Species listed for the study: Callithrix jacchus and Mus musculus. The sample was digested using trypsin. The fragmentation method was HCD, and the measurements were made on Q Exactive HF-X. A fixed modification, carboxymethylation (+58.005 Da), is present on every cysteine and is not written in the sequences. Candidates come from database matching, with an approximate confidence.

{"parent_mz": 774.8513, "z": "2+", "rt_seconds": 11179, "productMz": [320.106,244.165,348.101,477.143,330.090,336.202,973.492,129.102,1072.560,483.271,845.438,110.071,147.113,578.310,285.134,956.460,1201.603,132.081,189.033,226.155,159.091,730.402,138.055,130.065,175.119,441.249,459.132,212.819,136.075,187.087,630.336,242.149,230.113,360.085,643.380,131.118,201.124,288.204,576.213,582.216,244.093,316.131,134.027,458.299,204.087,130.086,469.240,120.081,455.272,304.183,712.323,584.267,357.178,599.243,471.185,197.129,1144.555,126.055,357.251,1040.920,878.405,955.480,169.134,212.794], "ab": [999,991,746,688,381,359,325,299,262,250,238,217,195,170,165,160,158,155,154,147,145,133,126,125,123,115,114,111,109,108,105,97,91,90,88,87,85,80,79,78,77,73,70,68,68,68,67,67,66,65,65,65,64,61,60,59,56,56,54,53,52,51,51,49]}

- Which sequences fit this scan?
  - CWEVQDSGQTIPK, 99%

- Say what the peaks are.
  y(1)-18 = 129.102; y(1)-17 = 130.086; a(1) = 134.027; y(1) = 147.113; immonium W = 159.091; y(2)-18 = 226.155; internal QT = 230.113; internal QD = 244.093; y(2) = 244.165; internal WE = 316.131; a(2) = 320.106; b(2)-18 = 330.090; b(2) = 348.101; internal EVQ = 357.178; y(3) = 357.251; y(4) = 458.299; b(3)-18 = 459.132; b(3) = 477.143; b(4) = 576.213; y(6) = 643.380; y(7) = 730.402; y(8) = 845.438; y(9)-18 = 955.480; y(9)-17 = 956.460; y(9) = 973.492; y(10) = 1072.560; y(11) = 1201.603